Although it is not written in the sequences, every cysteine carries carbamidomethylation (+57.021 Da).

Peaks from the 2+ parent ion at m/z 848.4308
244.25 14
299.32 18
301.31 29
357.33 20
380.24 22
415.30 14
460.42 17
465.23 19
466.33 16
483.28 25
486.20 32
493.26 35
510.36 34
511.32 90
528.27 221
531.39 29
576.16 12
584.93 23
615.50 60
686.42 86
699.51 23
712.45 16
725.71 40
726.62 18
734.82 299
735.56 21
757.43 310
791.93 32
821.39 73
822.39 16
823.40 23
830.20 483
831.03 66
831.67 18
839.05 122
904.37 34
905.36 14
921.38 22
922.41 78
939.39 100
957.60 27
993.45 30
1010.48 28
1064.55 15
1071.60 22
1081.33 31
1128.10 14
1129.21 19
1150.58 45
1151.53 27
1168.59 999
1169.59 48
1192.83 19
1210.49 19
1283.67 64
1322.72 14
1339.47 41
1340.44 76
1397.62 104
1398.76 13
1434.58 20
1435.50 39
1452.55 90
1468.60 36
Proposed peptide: LNAGGDPNTVAAEELPK - almost certain, 99%
Modifications: none; Molecular formula: C72H118N20O27; Intensity explained: 74%; Backbone bonds with an ion: 14 of 16; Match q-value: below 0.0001; Measured neutral mass: 1694.847 Da
Peaks accounted for: 357.33 y3, 486.20 y4, 615.50 y5, 686.42 y6, 757.43 y7, 957.60 y9, 1071.60 y10, 1168.59 y11, 584.93 y11 2+, 1283.67 y12, 1340.44 y13, 1397.62 y14, 699.51 y14 2+, 1468.60 y15, 734.82 y15 2+, 791.93 y16 2+, 528.27 b6, 939.39 b10, 1010.48 b11, 1081.33 b12, 1210.49 b13, 1339.47 b14, 1452.55 b15, 1150.58 y11-H2O, 510.36 b6-H2O, 511.32 b6-NH3, 823.40 b9-NH3, 921.38 b10-H2O, 922.41 b10-NH3, 993.45 b11-NH3, 1434.58 b15-H2O, 1435.50 b15-NH3, 839.05 parent-H2O 2+, 1169.59 y11 isotope, 1398.76 y14 isotope

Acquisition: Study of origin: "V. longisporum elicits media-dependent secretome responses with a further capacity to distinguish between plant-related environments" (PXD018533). The origin of the sample is Verticillium longisporum. Digest: trypsin. Measured on LTQ Orbitrap Velos (CID). Fragment masses are of low resolution, good to about 0.5 m/z.